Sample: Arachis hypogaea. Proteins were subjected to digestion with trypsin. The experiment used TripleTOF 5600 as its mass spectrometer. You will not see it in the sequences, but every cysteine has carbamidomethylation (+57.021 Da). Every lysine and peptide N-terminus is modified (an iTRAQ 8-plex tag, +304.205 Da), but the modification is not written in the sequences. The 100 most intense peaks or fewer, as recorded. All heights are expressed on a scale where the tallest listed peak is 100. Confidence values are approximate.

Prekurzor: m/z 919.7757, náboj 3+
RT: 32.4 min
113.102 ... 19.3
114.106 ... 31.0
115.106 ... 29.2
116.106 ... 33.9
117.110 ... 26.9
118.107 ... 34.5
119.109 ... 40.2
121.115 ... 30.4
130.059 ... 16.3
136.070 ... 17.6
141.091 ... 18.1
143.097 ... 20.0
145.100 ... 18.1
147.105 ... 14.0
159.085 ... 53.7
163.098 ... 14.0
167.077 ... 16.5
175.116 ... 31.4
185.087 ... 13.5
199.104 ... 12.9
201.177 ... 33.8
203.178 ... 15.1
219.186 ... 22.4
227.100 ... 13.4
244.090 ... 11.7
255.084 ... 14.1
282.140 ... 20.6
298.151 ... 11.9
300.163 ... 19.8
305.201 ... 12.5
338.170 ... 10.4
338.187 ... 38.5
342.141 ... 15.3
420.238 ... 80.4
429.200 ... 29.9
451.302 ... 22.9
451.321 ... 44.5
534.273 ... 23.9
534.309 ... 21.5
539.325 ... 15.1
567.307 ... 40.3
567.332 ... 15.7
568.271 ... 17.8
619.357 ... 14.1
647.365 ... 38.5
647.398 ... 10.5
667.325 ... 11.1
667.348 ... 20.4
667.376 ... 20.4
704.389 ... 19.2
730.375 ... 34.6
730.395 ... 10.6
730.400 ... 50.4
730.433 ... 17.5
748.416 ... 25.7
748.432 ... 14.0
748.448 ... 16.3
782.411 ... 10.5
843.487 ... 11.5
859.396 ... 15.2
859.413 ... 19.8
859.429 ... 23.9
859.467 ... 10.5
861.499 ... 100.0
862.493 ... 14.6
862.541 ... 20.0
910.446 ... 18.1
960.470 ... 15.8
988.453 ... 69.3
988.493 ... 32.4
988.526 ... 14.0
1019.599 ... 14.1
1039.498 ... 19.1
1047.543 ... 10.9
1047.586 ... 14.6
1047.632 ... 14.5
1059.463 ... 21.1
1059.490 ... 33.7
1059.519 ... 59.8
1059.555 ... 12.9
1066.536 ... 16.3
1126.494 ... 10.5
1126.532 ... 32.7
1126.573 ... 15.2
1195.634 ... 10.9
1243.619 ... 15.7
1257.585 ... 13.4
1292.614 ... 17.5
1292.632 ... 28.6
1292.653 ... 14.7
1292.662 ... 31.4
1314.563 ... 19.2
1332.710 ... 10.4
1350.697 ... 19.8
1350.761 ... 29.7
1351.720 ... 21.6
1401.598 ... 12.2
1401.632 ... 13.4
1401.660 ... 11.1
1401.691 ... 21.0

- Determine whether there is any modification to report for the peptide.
  Modifications to report: none.

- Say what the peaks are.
  175.116 -> y1 +R, 338.187 -> y2 +Y, 568.271 -> y4 +TE, 667.348 -> y5 +V, 1126.494 -> y9, 1314.563 -> y11 +GM, 1401.598 -> y12 +S, 420.238 -> b1 +D, 567.307 -> b2 +F, 730.375 -> b3 +Y, 859.413 -> b4 +E, 988.453 -> b5 +E, 1059.490 -> b6 +A, 113.102 -> tag reporter, 114.106 -> tag reporter, 115.106 -> tag reporter, 116.106 -> tag reporter, 117.110 -> tag reporter, 118.107 -> tag reporter, 119.109 -> tag reporter, 121.115 -> tag reporter

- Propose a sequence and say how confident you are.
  {"DFYEEAPSISGMSEQDVTEYR": 0.99}

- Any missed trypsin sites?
  No, none.

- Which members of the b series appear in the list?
  b1, b2, b3, b4, b5 and b6.

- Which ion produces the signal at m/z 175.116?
  It is y1 at m/z 175.116: the last residue (R), charge 1+.

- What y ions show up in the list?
  y1, y2, y4, y5, y9, y11 and y12.